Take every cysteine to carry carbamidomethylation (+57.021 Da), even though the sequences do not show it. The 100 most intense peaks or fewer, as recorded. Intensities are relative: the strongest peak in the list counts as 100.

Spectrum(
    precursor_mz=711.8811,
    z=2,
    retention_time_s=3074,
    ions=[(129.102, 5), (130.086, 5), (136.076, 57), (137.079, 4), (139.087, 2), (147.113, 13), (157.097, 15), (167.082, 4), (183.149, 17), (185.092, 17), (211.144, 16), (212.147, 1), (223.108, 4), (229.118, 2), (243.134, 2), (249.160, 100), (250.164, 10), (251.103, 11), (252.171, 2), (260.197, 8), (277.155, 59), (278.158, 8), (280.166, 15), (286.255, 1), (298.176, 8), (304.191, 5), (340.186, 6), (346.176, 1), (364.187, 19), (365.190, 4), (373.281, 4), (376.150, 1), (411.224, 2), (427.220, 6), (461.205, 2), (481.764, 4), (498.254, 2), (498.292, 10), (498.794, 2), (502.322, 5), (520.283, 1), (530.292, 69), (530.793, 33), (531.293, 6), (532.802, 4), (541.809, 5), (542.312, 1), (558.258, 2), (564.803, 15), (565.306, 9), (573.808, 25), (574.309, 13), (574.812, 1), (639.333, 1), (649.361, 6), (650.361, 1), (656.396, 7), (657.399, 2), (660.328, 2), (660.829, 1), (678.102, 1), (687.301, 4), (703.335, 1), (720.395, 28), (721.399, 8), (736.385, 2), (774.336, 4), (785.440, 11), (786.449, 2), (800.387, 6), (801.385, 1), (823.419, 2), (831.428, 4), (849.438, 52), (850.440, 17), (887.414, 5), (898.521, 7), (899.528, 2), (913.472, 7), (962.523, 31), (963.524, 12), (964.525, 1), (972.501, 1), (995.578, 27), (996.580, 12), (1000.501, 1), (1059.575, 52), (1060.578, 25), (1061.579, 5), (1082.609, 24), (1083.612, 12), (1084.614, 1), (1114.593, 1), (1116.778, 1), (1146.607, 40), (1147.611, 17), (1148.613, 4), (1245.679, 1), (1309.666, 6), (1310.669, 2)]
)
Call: LYSPLEAM[Oxidation]ELLK (0.99)
Chemical formula: C65H107N13O20S | Theoretical neutral mass: 1421.7476 Da | Explained intensity: 95% | Cleavages seen: 11 of 11 | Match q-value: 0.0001 | From protein: Large ribosomal subunit protein uL1 (rplA, P36236) | Position in protein: 21-32 | Organism: Synechocystis sp. | Residues the ladder does not order: none
Identified fragments: 129.10 = y1-H2O | 130.09 = y1-NH3 | 136.08 = imm(Y) | 137.08 = imm(Y) iso1 | 147.11 = y1 | 157.10 = internal SP-CO | 167.08 = internal SP-H2O | 183.15 = internal PL-CO | 185.09 = internal SP | 211.14 = internal PL | 212.15 = internal PL iso1 | 223.11 = internal YS-CO | 243.13 = internal LE | 249.16 = a2 | 250.16 = a2 iso1 | 251.10 = internal YS | 260.20 = y2 | 277.16 = b2 | 278.16 = b2 iso1 | 280.17 = internal SPL-H2O | 298.18 = internal SPL | 340.19 = internal PLE | 346.18 = b3-H2O | 364.19 = b3 | 365.19 = b3 iso1 | 373.28 = y3 | 411.22 = internal PLEA | 427.22 = internal SPLE | 461.21 = internal LEAM[Oxidation] | 481.76 = y8²⁺ | 498.29 = y9-CH4SO²⁺ | 498.79 = y9-CH4SO²⁺ iso1 | 502.32 = y4 | 530.29 = y9²⁺ | 530.79 = y9²⁺ iso1 | 531.29 = y9²⁺ iso2 | 541.81 = y10-CH4SO²⁺ | 542.31 = y10-CH4SO²⁺ iso1 | 558.26 = internal PLEAM[Oxidation] | 564.80 = y10-H2O²⁺ | 565.31 = y10-H2O²⁺ iso1 | 573.81 = y10²⁺ | 574.31 = y10²⁺ iso1 | 574.81 = y10²⁺ iso2 | 649.36 = y5 | 650.36 = y5 iso1 | 656.40 = y6-CH4SO | 657.40 = y6-CH4SO iso1 | 687.30 = internal PLEAM[Oxidation]E | 720.40 = y6 | 721.40 = y6 iso1 | 785.44 = y7-CH4SO | 786.45 = y7-CH4SO iso1 | 831.43 = y7-H2O | 849.44 = y7 | 850.44 = y7 iso1 | 898.52 = y8-CH4SO | 899.53 = y8-CH4SO iso1 | 962.52 = y8 | 963.52 = y8 iso1 | 964.53 = y8 iso2 | 995.58 = y9-CH4SO | 996.58 = y9-CH4SO iso1 | 1059.58 = y9 | 1060.58 = y9 iso1 | 1061.58 = y9 iso2 | 1082.61 = y10-CH4SO | 1083.61 = y10-CH4SO iso1 | 1084.61 = y10-CH4SO iso2 | 1146.61 = y10 | 1147.61 = y10 iso1 | 1148.61 = y10 iso2 | 1245.68 = y11-CH4SO | 1309.67 = y11 | 1310.67 = y11 iso1

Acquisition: Sample source (organism): Synechocystis sp. PCC 6803 substr. GT-I. Recorded for this sample: strain: PCC 6803 substrain GT-I; material: cells; medium: BG-11; setting: turbidostat photobioreactor, artificial day-night light regime, 7% CO2. For digestion, trypsin was used. Instrument: Q Exactive HF, HCD.